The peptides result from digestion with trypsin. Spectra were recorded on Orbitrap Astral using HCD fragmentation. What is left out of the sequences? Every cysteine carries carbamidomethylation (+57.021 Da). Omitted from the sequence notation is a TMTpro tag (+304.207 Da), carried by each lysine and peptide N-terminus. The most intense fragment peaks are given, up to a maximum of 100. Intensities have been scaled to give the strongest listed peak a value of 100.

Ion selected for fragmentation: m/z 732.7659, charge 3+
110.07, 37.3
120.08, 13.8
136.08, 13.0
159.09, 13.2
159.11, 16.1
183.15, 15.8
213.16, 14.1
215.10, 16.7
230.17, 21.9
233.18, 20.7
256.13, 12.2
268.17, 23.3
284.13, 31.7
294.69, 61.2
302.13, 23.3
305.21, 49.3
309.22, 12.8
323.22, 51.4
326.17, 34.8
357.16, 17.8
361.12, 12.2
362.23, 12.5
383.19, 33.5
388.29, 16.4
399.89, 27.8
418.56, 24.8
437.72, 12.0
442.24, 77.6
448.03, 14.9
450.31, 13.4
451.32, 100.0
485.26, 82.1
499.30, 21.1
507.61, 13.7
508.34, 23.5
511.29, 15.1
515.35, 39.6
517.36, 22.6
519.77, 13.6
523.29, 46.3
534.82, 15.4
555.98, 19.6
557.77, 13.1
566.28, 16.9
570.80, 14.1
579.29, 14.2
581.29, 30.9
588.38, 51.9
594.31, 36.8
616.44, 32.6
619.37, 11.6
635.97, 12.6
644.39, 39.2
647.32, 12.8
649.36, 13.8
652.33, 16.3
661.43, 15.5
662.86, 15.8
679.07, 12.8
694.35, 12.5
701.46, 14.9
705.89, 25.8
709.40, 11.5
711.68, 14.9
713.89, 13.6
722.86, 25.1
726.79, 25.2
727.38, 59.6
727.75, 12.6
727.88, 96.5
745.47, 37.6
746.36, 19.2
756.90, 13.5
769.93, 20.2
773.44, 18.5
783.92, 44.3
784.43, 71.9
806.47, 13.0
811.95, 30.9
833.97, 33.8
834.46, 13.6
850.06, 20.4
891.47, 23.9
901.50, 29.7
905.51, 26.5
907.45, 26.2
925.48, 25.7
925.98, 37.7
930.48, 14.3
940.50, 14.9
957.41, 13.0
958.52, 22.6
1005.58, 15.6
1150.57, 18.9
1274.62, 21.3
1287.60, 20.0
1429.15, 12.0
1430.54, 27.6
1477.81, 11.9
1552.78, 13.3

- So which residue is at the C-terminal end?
  That is lysine (K).

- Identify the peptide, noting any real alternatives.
  1. PIEEQGPLDVIIHK, 99%

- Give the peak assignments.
  110.07  imm(H)
294.69  y2^2
305.21  tag ion
451.32  y1
515.35  b2
588.38  y2
644.39  b3
701.46  y3
773.44  b4
901.50  b5
940.50  b6-18
958.52  b6
1477.81  b11-18

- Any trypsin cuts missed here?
  There are none.

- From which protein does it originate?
  Inositol-tetrakisphosphate 1-kinase (ITPK1, Q13572), residues 46 to 59.

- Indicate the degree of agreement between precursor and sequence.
  The error is -2.4 ppm, given a calculated m/z of 732.7676.